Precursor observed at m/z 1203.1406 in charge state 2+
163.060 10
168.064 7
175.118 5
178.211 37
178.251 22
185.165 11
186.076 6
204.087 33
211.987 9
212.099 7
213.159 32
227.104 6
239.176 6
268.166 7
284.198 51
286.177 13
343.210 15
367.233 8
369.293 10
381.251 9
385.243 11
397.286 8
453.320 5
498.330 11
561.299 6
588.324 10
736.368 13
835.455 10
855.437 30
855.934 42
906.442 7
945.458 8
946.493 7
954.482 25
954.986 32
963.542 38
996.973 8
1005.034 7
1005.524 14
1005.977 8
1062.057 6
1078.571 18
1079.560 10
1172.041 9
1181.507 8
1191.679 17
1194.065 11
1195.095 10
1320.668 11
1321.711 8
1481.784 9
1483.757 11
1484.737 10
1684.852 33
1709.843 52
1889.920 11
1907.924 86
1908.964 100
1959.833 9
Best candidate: LVALTPTPEYELDKVNNGLYR, probability 0.99
Monoisotopic mass: 2404.2638 Da
Precursor error: +1.2 ppm
Share of listed intensity explained: 53%
Order taken from the database: L1-V2, P6-T7, P8-E9, E11-L12, N16-Y20
Ions assigned:
175.118,y(1)
736.368,y(6)
835.455,y(7)
963.542,y(8)
1078.571,y(9)
1320.668,y(11)
1483.757,y(12)
1709.843,y(14)
855.437,y(14)^2+
1907.924,y(16)
954.482,y(16)^2+
213.159,b(2)
284.198,b(3)
397.286,b(4)
498.330,b(5)
946.493,y(8)-NH3
1889.920,y(16)-H2O
945.458,y(16)-H2O^2+
185.165,a(2)
227.104,int. PE
268.166,int. ALT-H2O
286.177,int. ALT
385.243,int. VALT
855.934,y(14)^2+ isotope
954.986,y(16)^2+ isotope

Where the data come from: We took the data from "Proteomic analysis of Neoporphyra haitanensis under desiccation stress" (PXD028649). The sample under study is from Pyropia haitanensis. The sample: material: thalli; treatment: desiccation to 5% relative water content. For digestion, trypsin was used. Acquired on Orbitrap Fusion Lumos with HCD.